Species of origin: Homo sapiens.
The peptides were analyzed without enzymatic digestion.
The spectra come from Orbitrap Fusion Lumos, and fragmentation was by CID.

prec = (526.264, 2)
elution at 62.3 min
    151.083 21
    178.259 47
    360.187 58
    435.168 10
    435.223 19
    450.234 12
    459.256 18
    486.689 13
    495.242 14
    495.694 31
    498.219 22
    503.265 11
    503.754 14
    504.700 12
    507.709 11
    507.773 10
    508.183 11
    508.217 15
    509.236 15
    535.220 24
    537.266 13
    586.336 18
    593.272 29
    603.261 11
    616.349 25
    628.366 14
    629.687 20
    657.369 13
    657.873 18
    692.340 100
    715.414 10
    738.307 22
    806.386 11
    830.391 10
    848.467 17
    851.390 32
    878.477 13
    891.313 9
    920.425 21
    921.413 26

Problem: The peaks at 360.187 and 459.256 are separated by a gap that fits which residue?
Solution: Peak-to-peak difference 99.069; matches valine (V), residue mass 99.068.

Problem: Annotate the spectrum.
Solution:
360.187 → y3 +NNI
459.256 → y4 +V
593.272 → b5
692.340 → b6 +V
806.386 → b7 +N
920.425 → b8 +N

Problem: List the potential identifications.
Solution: FYGPQVNNI
ID confidence: confident, 99%
Probably mixed in: ATYVFLHTV [z=2] - b4 435.223, y5 616.349, y6 715.414, y7 878.477